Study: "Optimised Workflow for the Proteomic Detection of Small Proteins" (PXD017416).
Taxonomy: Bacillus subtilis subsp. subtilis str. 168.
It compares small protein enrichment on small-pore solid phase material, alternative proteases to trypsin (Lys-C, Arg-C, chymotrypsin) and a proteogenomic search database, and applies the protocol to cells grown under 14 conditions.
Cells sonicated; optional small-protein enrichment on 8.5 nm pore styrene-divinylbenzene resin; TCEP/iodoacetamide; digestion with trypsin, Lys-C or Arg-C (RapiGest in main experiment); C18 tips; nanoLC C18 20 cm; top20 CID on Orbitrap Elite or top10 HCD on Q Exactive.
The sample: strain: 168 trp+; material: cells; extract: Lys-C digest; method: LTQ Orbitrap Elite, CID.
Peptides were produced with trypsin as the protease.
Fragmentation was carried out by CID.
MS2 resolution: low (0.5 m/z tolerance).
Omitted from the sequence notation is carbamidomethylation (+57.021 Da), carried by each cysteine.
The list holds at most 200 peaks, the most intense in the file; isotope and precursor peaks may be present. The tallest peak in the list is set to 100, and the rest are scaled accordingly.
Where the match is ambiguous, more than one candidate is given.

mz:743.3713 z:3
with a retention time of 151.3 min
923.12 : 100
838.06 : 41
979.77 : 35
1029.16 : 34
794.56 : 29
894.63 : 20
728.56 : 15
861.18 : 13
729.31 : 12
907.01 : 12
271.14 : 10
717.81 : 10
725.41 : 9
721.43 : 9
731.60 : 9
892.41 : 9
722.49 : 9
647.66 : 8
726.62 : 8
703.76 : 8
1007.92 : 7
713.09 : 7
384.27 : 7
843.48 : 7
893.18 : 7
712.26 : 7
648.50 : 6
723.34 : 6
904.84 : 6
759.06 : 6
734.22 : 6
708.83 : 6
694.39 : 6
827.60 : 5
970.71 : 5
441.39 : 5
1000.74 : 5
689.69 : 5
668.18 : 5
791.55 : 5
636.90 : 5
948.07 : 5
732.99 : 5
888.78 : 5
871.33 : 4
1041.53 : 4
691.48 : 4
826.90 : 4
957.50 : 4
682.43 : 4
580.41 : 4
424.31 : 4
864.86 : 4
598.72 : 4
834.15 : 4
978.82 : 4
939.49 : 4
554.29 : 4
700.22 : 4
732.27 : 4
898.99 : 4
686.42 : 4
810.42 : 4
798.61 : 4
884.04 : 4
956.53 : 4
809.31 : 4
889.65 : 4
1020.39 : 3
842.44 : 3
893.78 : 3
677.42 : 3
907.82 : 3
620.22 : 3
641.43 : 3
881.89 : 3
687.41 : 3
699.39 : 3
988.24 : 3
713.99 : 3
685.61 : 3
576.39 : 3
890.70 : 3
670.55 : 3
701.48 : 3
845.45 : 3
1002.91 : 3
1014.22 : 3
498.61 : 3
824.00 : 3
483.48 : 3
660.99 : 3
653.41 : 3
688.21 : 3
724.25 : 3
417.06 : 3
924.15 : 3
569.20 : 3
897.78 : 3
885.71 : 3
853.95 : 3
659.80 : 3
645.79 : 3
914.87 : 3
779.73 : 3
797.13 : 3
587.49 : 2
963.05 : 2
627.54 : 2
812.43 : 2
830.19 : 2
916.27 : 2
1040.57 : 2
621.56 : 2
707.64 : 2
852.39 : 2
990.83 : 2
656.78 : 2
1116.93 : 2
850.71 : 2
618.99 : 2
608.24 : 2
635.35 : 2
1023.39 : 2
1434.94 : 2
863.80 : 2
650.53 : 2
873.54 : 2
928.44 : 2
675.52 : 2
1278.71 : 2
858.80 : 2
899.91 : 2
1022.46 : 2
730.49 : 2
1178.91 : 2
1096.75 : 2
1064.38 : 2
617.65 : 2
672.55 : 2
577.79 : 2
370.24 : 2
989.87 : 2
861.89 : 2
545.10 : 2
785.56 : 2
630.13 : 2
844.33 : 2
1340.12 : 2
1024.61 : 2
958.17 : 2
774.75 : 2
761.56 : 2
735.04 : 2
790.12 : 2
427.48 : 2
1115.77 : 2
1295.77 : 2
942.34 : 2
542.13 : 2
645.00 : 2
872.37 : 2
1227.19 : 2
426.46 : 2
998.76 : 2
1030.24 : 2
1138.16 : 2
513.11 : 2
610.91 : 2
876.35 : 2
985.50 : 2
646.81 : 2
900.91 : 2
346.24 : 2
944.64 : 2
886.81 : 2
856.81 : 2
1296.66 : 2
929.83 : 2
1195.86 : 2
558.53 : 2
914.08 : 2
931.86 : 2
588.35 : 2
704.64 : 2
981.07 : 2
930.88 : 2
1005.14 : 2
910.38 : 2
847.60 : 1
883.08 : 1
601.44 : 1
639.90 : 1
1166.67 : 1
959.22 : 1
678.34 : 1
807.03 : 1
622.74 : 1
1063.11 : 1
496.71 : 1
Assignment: [+43.0058]-QVLGLSADELHEVFAEWNK [good]
Mods: carbamylation on the N-terminus; Molecular formula: C100H150N26O32; Calculated mass: 2227.0909 Da; Bonds covered: 10 of 18; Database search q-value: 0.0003; Taxon: Bacillus subtilis; Residues the ladder does not order: A7-E9, L10-H11, E12-V13, F14-A15, E16-K19
Labelled peaks: 271.14: b2, 384.27: b3, 441.39: b4, 554.29: b5, 576.39: y4, 641.43: b6, 717.81: b13++, 794.56: y6 or y13++, 838.06: y14++, 894.63: y15++, 923.12: y16++, 956.53: b9, 979.77: y17++, 1022.46: y8, 1029.16: y18++